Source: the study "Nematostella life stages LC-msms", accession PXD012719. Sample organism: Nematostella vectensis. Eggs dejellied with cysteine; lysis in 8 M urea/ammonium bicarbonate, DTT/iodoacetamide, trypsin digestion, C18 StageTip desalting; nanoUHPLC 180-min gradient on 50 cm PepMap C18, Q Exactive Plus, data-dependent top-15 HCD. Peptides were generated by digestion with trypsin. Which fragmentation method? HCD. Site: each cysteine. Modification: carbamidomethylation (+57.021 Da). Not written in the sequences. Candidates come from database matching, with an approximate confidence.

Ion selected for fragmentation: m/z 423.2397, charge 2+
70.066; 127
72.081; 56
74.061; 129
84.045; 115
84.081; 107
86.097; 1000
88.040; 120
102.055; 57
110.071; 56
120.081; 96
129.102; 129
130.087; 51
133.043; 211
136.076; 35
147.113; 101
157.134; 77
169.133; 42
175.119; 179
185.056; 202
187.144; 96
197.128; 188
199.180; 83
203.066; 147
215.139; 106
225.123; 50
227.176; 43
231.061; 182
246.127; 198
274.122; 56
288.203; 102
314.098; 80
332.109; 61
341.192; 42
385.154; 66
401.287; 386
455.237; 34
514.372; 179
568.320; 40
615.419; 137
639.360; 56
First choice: DDTILLR - confident
Precursor error: -0.7 ppm
Bonds covered: 5 of 6
Protein's organism: Nematostella vectensis
Residues whose order the peaks leave open: none
What each peak is: 86.097 immonium L/I | 401.287 y3 | 197.128 internal TI-H2O | 231.061 b2 | 175.119 y1 | 514.372 y4 | 203.066 a2 | 615.419 y5 | 74.061 immonium T | 88.040 a1 | 215.139 internal TI | 288.203 y2 | 187.144 internal TI-CO | 199.180 internal IL-CO | 314.098 b3-H2O | 332.109 b3 | 227.176 internal IL